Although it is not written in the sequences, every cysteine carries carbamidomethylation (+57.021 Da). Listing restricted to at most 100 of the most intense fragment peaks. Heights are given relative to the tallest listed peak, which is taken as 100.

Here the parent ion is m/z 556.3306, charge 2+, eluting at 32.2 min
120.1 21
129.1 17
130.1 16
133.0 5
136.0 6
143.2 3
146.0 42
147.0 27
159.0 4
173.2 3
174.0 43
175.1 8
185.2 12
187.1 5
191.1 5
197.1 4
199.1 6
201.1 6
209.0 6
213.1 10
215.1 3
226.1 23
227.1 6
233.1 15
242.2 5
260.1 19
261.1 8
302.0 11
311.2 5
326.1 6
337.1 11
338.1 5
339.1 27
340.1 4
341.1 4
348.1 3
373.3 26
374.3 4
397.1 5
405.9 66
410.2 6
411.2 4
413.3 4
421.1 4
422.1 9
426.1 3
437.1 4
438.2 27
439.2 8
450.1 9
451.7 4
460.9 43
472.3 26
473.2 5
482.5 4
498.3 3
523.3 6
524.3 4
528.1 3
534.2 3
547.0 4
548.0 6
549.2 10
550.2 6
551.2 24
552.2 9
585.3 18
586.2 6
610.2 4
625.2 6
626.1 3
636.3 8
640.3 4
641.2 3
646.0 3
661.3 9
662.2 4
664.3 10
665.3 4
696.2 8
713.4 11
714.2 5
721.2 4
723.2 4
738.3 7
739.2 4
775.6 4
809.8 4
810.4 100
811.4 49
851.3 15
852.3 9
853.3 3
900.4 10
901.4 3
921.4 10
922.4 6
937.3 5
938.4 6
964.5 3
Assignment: (+42.01)-MQPQIVLLK
Probability correct: 99%
Calculated mass: 1110.6471 Da
Error: -0.4 ppm
Intensity explained: 44%
Bonds covered: 8 of 8
Protein: T-complex protein 1 subunit eta (CCT7, Q9VHL2)
Position in protein: 1-9
Assigned peaks:
| m/z | ion |
|---|---|
| 129.1 | y1-H2O |
| 146.0 | a1 |
| 147.0 | y1 |
| 174.0 | b1 |
| 260.1 | y2 |
| 302.0 | b2 |
| 373.3 | y3 |
| 374.3 | y3 isotope |
| 405.9 | y7++ |
| 472.3 | y4 |
| 473.2 | y4 isotope |
| 585.3 | y5 |
| 586.2 | y5 isotope |
| 640.3 | b5 |
| 713.4 | y6 |
| 714.2 | y6 isotope |
| 810.4 | y7 |
| 811.4 | y7 isotope |

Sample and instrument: The study's record names Drosophila melanogaster and Homo sapiens. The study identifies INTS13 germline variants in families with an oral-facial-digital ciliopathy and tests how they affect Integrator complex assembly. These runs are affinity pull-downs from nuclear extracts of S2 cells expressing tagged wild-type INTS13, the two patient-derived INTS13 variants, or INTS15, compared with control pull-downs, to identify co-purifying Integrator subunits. Sample conditions: strain: S2. Digestion of the proteins employed trypsin. Note that the instrument was Orbitrap Fusion. Low-resolution MS/MS; allow 0.5 m/z on fragment masses.